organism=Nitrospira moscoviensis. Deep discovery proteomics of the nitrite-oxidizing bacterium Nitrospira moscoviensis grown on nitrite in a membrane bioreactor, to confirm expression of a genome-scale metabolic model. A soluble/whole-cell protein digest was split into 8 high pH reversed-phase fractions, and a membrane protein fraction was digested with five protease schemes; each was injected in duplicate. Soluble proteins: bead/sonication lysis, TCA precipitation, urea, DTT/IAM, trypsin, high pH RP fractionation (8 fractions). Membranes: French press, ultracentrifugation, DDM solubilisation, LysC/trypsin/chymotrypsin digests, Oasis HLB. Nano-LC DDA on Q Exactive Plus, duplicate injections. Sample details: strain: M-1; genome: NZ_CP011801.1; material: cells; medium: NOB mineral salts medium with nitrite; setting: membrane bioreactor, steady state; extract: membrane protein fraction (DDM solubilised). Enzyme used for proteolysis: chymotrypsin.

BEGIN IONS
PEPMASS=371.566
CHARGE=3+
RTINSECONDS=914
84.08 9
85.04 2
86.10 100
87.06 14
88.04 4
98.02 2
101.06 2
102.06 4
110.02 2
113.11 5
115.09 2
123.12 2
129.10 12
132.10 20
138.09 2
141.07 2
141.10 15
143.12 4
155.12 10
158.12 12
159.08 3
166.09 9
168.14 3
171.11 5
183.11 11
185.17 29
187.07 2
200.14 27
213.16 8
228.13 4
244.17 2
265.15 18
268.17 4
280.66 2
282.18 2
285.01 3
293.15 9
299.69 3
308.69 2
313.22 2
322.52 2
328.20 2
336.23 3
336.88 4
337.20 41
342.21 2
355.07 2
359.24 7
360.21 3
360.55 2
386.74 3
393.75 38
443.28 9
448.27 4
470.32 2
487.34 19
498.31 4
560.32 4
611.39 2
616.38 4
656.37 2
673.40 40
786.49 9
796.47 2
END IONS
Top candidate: NLVLGEKRAL
Reliability: 0.99
Modifications: none; Molecular formula: C49H89N15O14; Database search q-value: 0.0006; Protein: Peptidoglycan-associated lipoprotein (pal, A0A0K2GHI1); Location: 177-186; Organism: Nitrospira moscoviensis; Precursor neutral mass: 1111.676 Da; Stretches of unproven order: N1-L2, R8-A9
Labelled peaks: imm. K-NH3 = 84.08; imm. L/I = 86.10; a1 = 87.06; imm. E = 102.06; y1 = 132.10; LG-CO internal = 143.12; GE-CO internal = 159.08; LG internal = 171.11; LV-CO internal = 185.17; GE internal = 187.07; a2 = 200.14; LV internal = 213.16; b2 = 228.13; y4^2 = 244.17; y5-H2O^2 = 299.69; y5^2 = 308.69; y6-H2O^2 = 328.20; y6^2 = 337.20; y3-NH3 = 342.21; y3 = 359.24; y7^2 = 393.75; y8^2 = 443.28; y4 = 487.34; y5 = 616.38; y6-NH3 = 656.37; y6 = 673.40; y7 = 786.49